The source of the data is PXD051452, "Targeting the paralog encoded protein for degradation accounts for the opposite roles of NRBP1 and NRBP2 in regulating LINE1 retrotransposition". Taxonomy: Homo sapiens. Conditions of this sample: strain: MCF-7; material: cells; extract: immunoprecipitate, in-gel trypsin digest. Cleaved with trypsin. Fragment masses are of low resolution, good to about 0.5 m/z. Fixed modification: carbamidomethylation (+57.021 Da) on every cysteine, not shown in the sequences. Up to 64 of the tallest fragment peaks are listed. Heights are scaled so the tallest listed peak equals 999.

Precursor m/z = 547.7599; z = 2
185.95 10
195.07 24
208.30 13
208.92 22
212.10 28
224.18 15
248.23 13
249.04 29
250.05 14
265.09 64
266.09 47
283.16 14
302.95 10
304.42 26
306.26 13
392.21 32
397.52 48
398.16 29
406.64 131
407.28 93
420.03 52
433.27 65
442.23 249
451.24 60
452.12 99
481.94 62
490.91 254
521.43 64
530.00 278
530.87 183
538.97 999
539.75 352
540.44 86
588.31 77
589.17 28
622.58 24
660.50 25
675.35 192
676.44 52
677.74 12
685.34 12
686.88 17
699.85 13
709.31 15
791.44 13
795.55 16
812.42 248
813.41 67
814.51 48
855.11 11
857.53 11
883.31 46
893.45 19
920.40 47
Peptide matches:
* NPAHSHFER [firm, 99%]
Precursor error: -0.1 ppm
Bond coverage: 7 of 8
Source protein: Intermembrane lipid transfer protein VPS13D (VPS13D, Q5THJ4)
Protein's organism: Homo sapiens
Precursor neutral mass: 1093.505 Da
Order taken from the database: F7-E8
Marked peaks:
538.97,precursor-H2O 2+
490.91,y8 2+
442.23,y7 2+
812.42,y6
675.35,y5
406.64,y6 2+
588.31,y4
813.41,y6 isotope
265.09,b3-H2O
451.24,y3
676.44,y5 isotope
920.40,b8
883.31,y7
392.21,a4
589.17,y4 isotope
212.10,b2
195.07,b2-NH3